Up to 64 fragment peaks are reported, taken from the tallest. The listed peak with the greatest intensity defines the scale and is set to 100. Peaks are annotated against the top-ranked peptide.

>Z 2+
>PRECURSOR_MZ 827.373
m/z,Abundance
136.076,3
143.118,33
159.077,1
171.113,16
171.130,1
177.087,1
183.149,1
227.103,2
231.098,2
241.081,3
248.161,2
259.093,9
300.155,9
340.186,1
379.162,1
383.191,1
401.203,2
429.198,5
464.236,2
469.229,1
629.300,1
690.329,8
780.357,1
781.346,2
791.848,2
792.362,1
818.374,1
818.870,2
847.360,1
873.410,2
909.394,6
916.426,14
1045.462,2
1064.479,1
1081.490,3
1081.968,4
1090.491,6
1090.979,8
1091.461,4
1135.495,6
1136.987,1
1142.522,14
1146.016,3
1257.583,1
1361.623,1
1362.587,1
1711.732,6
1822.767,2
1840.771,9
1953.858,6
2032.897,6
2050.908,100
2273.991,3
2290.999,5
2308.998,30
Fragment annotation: 177.087: y_2 +TG, 781.346: y_8, 1064.479: y_10 +PW, 791.848: y_15^2, 159.077: b_2 +AS, 873.410: b_8, 1257.583: b_12, 629.300: b_12^2, 379.162: y_4-H2O, 818.374: prec-H2O^2, 818.870: prec-NH3^2, 136.076: imm. Y
Candidate: ASESSKPWPDATYGTG (85%)
Modifications: none
Chemical formula: C72H104N18O27
Monoisotopic mass: 1652.7318 Da
Explained intensity: 5%
Protein match: Thyroid hormone receptor-associated protein 3 (THRAP3, Q9Y2W1)
Protein positions: 216-231
Measured neutral mass: 1652.731 Da

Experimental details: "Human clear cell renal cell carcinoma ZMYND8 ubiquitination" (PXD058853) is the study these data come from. The sample was obtained from Homo sapiens. The study asks how the ubiquitin ligase adaptor SPOP modifies ZMYND8 in clear cell renal cell carcinoma and drives mTOR inhibitor resistance. For this dataset, tagged ZMYND8 was co-expressed with ubiquitin and SPOP in 293T cells and immunopurified (anti-HA or anti-Flag) to map ubiquitination sites. Enzymatic digestion was performed using trypsin. For these measurements the instrument was LTQ Orbitrap Elite. Processing: isotope clusters collapsed and converted to charge 1; other peaks left as measured.